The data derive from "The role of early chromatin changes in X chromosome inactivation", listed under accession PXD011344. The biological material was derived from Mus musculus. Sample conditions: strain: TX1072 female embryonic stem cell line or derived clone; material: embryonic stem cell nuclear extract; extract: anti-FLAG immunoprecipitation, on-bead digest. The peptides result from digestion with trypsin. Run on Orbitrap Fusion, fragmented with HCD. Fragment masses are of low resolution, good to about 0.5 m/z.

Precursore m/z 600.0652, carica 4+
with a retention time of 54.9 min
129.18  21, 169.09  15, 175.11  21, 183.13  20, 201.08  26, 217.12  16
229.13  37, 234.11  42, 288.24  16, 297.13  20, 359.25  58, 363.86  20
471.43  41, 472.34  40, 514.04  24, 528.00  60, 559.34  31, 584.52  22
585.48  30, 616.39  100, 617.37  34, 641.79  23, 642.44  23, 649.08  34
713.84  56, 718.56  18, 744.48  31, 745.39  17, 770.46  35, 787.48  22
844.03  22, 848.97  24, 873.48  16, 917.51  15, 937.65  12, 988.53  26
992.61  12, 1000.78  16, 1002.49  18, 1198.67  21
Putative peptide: LDPAQSASRENLLEEQGSIALR
ID confidence: 99%
Modified residues: none
Formula: C100H169N31O37
Calculated monoisotopic mass: 2396.2296 Da
Error: +0.9 ppm
Share of listed intensity explained: 49%
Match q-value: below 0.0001
Protein match: Spectrin alpha chain, non-erythrocytic 1 (Sptan1, P16546)
Precursor neutral mass: 2396.232 Da
Fragment annotation: y1 175.11; a2 201.08; b2 229.13; y2 288.24; y3 359.25; y4 472.34; y5 559.34; b11(2+) 585.48; y6 616.39; y6 isotope 617.37; b12(2+) 641.79; y7 744.48; y7 isotope 745.39; b8 770.46; y15-H2O(2+) 848.97; y8 873.48; y9 1002.49